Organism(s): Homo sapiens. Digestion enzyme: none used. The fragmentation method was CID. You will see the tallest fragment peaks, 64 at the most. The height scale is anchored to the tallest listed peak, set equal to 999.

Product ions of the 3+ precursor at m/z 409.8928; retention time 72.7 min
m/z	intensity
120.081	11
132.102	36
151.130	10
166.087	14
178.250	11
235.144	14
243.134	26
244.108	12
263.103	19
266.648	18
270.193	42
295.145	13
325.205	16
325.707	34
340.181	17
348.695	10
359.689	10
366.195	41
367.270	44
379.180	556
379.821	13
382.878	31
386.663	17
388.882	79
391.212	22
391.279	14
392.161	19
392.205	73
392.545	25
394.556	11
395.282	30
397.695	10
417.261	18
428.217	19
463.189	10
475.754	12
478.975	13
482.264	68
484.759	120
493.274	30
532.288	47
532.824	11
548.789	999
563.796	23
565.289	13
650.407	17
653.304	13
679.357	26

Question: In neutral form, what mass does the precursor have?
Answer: Subtract 1.00728 from the m/z and multiply the result by 3: 1226.657 Da.

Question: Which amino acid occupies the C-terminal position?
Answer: Leucine or isoleucine, i.e. L/I.

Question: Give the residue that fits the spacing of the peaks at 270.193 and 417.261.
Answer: Gap 147.068: phenylalanine (F), residue mass 147.068.

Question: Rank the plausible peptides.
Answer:
  RLFDWHIQL (confidence 0.99)

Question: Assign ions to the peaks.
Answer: 548.79 b8²⁺, 484.76 b7²⁺, 532.29 b4, 270.19 b2, 132.10 y1, 493.27 y4-NH3, 243.13 y2-NH3, 679.36 y5-NH3, 263.10 internal-FD, 428.22 b6²⁺, 417.26 b3, 266.65 b4²⁺, 340.18 y5-NH3²⁺, 565.29 internal-WHIQ, 475.75 b7-H2O²⁺, 120.08 Imm-F, 359.69 b5²⁺, 348.70 y5²⁺, 397.70 y6-NH3²⁺

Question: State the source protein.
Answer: Nesprin-1 (SYNE1, Q8NF91), residues 395 to 403.

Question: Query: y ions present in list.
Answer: y1 and y5.

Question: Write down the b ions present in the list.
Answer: b2, b3, b4, b5, b6, b7 and b8.

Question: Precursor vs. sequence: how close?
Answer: Calculation gives m/z 409.8926, hence an error of +0.4 ppm.